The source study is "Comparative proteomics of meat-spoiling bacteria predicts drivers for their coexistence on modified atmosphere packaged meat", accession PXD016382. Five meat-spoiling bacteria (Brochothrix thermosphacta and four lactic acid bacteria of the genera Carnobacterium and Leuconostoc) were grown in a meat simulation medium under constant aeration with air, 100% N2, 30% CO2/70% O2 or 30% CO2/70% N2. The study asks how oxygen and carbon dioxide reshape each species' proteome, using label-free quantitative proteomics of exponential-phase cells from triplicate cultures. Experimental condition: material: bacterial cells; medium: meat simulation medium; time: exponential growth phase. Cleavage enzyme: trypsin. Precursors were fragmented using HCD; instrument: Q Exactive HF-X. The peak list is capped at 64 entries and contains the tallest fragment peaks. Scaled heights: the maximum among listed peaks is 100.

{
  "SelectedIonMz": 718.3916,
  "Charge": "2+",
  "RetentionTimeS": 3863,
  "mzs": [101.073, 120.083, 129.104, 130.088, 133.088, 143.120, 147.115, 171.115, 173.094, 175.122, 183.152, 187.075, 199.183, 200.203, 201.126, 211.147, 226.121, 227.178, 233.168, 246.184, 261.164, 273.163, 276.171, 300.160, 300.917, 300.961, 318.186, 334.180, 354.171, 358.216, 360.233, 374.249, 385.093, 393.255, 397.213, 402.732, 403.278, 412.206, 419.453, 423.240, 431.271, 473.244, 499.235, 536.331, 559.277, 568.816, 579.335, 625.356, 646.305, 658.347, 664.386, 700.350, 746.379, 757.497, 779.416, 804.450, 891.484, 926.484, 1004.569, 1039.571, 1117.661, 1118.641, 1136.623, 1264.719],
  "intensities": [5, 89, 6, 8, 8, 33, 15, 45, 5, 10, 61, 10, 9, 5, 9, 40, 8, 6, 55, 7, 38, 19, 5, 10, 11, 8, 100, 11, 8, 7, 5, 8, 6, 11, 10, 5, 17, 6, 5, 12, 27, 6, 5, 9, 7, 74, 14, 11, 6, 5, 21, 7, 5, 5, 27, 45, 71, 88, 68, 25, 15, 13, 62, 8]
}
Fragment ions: 101.07 Imm-Q, 120.08 Imm-F, 175.12 y1, 187.08 b2, 276.17 y2, 300.16 b3, 358.22 internal-PIF, 397.21 b4, 423.24 y3, 473.24 internal-PIFD, 536.33 y4, 568.82 y9++, 625.36 y10++, 664.39 y5, 779.42 y6, 926.48 y7, 1039.57 y8, 1136.62 y9
Best hit: ADLPIFDQIFTR, confident, 99%
Formula: C67H102N16O19 | Theoretical neutral mass: 1434.7507 Da | Bond coverage: 10 of 11 | Protein match: DNA mismatch repair protein MutS (mutS, A0AAW9K4J7) | Precursor neutral mass: 1434.769 Da | Order taken from the database: A1-D2
Apparently also in the isolation window: AVFIISPQWFVK, charge 2, m/z 717.92; its peaks: 147.12 y1, 171.12 b2, 246.18 y2, 318.19 b3, 393.26 y3, 431.27 b4, 579.34 y4, 804.45 y6, 891.48 y7, 1004.57 y8, 1117.66 y9, 1264.72 y10